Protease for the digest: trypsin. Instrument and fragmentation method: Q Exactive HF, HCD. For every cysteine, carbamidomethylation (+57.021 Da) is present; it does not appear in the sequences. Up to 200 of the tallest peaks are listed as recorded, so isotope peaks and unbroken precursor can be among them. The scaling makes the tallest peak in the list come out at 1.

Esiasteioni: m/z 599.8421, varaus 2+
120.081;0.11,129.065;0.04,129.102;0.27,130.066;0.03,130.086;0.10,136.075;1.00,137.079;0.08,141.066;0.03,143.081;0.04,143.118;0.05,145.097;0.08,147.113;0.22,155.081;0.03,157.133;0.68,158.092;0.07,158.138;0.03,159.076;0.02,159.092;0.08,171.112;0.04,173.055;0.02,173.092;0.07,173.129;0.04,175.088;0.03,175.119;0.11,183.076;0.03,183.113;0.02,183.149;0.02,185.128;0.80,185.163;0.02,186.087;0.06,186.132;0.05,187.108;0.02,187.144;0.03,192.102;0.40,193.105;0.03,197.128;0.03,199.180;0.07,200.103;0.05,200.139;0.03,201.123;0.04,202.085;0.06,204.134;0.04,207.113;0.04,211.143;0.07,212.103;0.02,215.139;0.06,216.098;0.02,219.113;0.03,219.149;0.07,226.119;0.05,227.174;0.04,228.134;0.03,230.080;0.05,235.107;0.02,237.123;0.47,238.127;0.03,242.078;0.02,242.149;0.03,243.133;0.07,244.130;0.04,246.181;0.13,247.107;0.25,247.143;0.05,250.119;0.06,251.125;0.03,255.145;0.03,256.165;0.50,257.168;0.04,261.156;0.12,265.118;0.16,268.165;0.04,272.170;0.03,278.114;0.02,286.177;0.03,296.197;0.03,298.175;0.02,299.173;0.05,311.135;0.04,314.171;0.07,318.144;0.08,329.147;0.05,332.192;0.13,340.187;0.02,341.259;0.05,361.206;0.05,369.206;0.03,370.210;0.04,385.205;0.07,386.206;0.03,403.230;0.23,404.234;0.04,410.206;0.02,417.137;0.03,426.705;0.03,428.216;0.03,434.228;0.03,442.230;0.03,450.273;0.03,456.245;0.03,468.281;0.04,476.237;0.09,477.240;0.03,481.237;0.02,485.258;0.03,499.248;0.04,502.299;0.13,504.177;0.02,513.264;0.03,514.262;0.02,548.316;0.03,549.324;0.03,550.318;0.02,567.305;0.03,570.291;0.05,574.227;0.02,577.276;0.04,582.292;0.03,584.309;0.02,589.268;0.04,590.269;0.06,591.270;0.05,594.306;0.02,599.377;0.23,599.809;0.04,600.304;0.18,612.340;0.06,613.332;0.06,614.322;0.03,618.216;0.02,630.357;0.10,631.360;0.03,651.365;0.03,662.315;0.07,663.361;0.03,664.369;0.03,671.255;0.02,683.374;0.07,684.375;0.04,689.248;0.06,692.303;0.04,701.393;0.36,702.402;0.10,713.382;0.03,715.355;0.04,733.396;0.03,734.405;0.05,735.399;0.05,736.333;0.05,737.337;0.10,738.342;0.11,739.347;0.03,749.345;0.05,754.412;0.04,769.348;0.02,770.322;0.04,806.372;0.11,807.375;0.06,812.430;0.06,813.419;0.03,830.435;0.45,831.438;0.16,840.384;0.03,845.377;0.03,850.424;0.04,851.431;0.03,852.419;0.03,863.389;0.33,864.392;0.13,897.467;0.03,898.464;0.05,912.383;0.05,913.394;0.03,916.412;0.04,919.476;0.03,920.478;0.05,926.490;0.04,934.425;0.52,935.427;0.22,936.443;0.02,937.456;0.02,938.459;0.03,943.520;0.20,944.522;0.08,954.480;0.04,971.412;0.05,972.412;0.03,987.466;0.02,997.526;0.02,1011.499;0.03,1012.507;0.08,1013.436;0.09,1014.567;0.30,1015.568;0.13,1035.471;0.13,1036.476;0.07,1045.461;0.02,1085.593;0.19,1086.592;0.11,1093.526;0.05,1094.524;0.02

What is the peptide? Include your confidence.
IAALEAQVAANK
Match probability: 99%

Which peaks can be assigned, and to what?
y1 = 147.11; y2 = 261.16; y3 = 332.19; y4 = 403.23; y5 = 502.30; y6 = 630.36; y7 = 701.39; y8 = 830.44; y9 = 943.52; y11 = 1085.59; b2 = 185.13; b3 = 256.17; y1-H2O = 129.10; y1-NH3 = 130.09; y2-NH3 = 244.13; y6-NH3 = 613.33; y8-H2O = 812.43; y9-NH3 = 926.49; y10-NH3 = 997.53; a2 = 157.13; internal-VAA = 242.15; internal-AQV = 299.17; internal-EAQ-H2O = 311.14; internal-ALE = 314.17; internal-EAQ = 329.15; internal-AQVA = 370.21; internal-AALE = 385.21; internal-EAQV = 428.22; internal-LEAQ = 442.23; a2 isotope = 158.14; b2 isotope = 186.13; b3 isotope = 257.17; internal-AALE isotope = 386.21; y4 isotope = 404.23; y6 isotope = 631.36; y7 isotope = 702.40; y8 isotope = 831.44; y9 isotope = 944.52; y11 isotope = 1086.59

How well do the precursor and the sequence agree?
Theory gives m/z 599.8431; the error is then -1.7 ppm.

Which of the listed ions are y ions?
y1, y2, y3, y4, y5, y6, y7, y8, y9 and y11.

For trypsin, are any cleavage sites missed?
There are none.